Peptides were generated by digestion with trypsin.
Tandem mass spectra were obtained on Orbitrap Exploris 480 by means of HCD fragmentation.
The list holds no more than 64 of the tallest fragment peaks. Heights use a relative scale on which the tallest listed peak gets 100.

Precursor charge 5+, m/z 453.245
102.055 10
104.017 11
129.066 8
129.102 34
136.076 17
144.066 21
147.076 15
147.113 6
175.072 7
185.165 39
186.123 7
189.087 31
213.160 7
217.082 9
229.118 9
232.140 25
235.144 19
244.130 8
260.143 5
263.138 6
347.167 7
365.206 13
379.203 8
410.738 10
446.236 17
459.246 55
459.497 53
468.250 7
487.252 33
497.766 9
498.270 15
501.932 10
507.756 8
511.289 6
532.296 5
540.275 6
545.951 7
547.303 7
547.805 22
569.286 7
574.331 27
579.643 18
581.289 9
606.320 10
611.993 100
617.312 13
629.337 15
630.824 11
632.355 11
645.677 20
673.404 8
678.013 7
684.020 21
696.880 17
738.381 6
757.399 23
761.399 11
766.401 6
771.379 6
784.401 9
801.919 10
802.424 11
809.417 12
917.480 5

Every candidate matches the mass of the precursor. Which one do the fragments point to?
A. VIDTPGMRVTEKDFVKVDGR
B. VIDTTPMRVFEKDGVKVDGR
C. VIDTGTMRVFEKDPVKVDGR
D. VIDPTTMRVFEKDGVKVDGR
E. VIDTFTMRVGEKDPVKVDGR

Chosen: A (VIDTPGMRVTEKDFVKVDGR).

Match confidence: high, 99%
Identified fragments:
| m/z | ion |
|---|---|
| 232.140 | y2 |
| 347.167 | y3 |
| 446.236 | y4 |
| 574.331 | y5 |
| 673.404 | y6 |
| 410.738 | y7(2+) |
| 468.250 | y8(2+) |
| 532.296 | y9(2+) |
| 696.880 | y12(2+) |
| 579.643 | y15(3+) |
| 917.480 | y16(2+) |
| 611.993 | y16(3+) |
| 645.677 | y17(3+) |
| 684.020 | y18(3+) |
| 213.160 | b2 |
| 606.320 | b16(3+) |
| 459.246 | y8-H2O(2+) |
| 185.165 | a2 |
| 189.087 | int DT-CO |
| 217.082 | int DT |
| 229.118 | int ID |
| 244.130 | int KD |
| 102.055 | Imm-E |